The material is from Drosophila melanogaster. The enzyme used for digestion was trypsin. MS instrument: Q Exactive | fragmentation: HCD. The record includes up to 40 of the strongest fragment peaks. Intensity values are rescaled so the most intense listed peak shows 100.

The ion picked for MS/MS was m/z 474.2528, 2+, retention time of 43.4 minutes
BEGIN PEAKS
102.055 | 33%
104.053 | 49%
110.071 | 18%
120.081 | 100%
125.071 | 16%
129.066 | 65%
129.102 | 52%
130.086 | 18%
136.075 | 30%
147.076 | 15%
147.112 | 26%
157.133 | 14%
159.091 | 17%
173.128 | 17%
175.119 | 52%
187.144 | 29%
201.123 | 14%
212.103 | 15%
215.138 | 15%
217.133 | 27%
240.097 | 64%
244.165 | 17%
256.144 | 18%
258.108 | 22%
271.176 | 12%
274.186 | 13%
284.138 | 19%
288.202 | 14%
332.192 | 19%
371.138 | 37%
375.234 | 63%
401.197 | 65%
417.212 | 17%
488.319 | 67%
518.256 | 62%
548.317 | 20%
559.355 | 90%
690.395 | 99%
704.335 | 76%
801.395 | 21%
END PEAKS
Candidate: EQMALSLR
Confidence in the match: high, 99%
Not ruled out: none
Mods: none | Molecular formula: C39H70N12O13S | Calculated mass: 946.4906 Da | Precursor error: +0.5 ppm | Bonds covered: 6 of 7 | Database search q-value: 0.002 | Measured neutral mass: 946.491 Da
Fragment annotation: y1 = 175.119; y2 = 288.202; y3 = 375.234; y4 = 488.319; y5 = 559.355; y6 = 690.395; b2 = 258.108; y2-NH3 = 271.176; b2-H2O = 240.097; b3-H2O = 371.138; a1 = 102.055; internal-LS-CO = 173.128; internal-LS = 201.123; immonium M = 104.053